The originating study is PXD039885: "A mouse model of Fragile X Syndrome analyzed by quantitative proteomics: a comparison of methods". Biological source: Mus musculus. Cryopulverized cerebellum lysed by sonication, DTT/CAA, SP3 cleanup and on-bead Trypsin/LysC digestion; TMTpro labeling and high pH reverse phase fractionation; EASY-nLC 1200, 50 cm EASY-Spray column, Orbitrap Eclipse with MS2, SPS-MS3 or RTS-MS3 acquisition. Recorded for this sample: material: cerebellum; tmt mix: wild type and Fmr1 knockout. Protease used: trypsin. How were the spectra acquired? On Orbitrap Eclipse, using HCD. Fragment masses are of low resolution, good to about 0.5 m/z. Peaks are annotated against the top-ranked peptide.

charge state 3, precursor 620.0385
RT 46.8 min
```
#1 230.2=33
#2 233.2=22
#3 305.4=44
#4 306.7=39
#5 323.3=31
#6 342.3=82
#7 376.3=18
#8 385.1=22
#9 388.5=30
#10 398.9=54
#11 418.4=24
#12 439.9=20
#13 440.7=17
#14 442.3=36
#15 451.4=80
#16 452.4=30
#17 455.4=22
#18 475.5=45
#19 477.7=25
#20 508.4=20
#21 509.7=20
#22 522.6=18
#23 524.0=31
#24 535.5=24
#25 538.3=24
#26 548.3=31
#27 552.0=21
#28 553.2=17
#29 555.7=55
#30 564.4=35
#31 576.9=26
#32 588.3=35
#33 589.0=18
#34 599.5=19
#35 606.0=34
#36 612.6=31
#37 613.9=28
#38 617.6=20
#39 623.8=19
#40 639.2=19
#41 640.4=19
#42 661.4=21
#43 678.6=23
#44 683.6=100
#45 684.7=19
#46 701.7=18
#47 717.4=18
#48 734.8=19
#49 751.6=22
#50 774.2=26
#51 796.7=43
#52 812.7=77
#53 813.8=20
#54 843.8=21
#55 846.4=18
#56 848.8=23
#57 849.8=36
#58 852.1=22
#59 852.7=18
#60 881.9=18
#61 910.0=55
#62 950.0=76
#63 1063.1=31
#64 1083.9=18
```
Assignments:
  812.7 y7
  950.0 y8 +H
  475.5 y8²⁺
  1063.1 y9 +L
  442.3 b1 +(tmtpro)-H
  555.7 b2 +L
  796.7 b5 +GAL
  398.9 b5²⁺
  910.0 b6 +L
  524.0 b7²⁺ +H
  342.3 b4²⁺ or y6²⁺
  612.6 y5 or b3
  683.6 y6 or b4
  813.8 y7+i
Candidates:
* (tmtpro)-HLGALLHEAIQVPR | secure, 99%
Modified residues: a TMTpro tag on the N-terminus
Molecular formula: C78[13C]7H141N23[15N]2O21
Calculated mass: 1857.0909 Da
Error: +1.5 ppm
Intensity explained: 37%
Backbone bonds with an ion: 5 of 13
Measured neutral mass: 1857.094 Da